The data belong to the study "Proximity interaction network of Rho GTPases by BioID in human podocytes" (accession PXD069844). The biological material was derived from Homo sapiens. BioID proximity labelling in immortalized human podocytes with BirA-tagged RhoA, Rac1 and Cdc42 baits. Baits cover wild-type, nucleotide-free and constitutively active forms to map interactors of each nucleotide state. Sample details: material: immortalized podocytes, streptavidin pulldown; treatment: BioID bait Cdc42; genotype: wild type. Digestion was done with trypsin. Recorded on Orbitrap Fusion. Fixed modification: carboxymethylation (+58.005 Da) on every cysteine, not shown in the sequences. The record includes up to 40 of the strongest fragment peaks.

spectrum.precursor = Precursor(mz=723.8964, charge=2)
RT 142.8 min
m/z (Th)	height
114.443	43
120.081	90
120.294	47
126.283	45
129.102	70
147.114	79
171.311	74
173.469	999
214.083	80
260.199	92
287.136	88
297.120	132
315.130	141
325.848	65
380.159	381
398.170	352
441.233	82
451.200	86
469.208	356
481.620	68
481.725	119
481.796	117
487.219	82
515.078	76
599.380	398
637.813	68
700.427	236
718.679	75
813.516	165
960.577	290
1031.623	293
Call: [Formyl]-ANTTAFLTPLEIK
Probability correct: 90%
Elemental formula: C66H107N15O21 | Backbone bonds with an ion: 9 of 12 | From protein: CD2-associated protein (CD2AP, Q9Y5K6) | Protein's organism: Homo sapiens | Order not shown by the fragments: A1-N2, P9-E11
Ion assignments: immonium F (120.081), y_1-H2O (129.102), y_1 (147.114), b_2 (214.083), y_2 (260.199), a_3 (287.136), b_3-H2O (297.120), b_3 (315.130), b_4-H2O (398.170), b_5-H2O (469.208), b_5 (487.219), y_5 (599.380), y_6 (700.427), y_7 (813.516), y_8 (960.577), y_9 (1031.623)